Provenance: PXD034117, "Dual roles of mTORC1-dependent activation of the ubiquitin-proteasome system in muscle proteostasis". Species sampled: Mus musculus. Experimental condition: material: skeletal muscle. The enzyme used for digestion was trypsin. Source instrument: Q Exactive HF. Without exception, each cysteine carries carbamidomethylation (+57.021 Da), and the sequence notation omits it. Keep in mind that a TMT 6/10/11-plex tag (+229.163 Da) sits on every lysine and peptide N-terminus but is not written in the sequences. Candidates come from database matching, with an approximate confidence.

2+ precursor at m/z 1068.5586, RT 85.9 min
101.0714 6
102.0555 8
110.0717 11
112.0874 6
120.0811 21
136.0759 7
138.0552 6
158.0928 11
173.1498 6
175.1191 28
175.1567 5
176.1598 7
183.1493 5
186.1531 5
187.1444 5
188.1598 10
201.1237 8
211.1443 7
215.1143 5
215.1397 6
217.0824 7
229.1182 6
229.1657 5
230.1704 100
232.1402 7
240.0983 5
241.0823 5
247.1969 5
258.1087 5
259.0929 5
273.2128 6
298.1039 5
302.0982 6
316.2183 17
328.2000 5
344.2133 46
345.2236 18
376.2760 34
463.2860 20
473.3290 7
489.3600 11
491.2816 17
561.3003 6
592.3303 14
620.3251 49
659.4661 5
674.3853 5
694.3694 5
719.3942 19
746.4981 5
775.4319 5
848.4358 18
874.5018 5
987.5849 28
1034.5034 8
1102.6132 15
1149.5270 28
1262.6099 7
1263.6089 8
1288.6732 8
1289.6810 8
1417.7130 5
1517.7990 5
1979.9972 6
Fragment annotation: 102.0555 = immonium E; 112.0874 = immonium R-NH3; 120.0811 = immonium F; 158.0928 = y1-NH3; 175.1191 = y1; 187.1444 = internal TI-CO; 201.1237 = internal VT; 215.1143 = y2-NH3; 215.1397 = internal TI; 217.0824 = internal SE; 229.1182 = internal EV; 230.1704 = tag ion; 232.1402 = y2; 302.0982 = internal ADD; 316.2183 = a1; 328.2000 = y3-NH3; 344.2133 = b1; 345.2236 = y3; 463.2860 = a2; 491.2816 = b2; 561.3003 = y5; 592.3303 = a3; 620.3251 = b3; 674.3853 = y6; 719.3942 = b4; 775.4319 = y7; 848.4358 = b5; 874.5018 = y8; 987.5849 = y9; 1034.5034 = b7; 1102.6132 = y10; 1149.5270 = b8; 1262.6099 = b9; 1263.6089 = b9 13C; 1288.6732 = y12; 1289.6810 = y12 13C; 1417.7130 = y13
Candidate: NFEVEADDLVTISELGR 0.99
Mods: only the fixed ones; Formula: C90[13C]4H151N22[15N]O33; Error: +3.6 ppm; Explained intensity: 75%; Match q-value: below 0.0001; Species: Mus musculus; Observed mass: 2135.103 Da